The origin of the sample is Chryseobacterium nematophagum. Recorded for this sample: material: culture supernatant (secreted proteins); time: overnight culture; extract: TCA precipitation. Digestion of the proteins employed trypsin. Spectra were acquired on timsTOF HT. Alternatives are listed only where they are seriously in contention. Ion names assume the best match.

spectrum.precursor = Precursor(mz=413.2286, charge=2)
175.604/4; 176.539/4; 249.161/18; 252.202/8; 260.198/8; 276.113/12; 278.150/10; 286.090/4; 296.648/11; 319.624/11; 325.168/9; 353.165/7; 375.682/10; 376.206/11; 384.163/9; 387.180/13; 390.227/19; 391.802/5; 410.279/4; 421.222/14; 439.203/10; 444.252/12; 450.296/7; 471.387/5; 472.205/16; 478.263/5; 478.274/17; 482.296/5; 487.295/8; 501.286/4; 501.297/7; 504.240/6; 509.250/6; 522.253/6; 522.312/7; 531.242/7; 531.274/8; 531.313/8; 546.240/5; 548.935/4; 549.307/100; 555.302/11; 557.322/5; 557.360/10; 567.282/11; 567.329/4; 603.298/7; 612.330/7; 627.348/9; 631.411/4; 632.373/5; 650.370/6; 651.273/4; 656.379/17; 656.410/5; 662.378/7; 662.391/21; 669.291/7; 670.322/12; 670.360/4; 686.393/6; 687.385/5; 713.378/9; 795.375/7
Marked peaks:
mz,ion
549.307,y5
662.391,y6
249.161,a2
478.274,y4
260.198,y2
Proposed sequence: YIASMLK
Reliability: good, 95%
Modified residues: none
Formula: C38H64N8O10S
Calculated monoisotopic mass: 824.4466 Da
Mass error: -4.8 ppm
Intensity explained: 26%
Precursor neutral mass: 824.443 Da
Residues the ladder does not order: S4-M5, L6-K7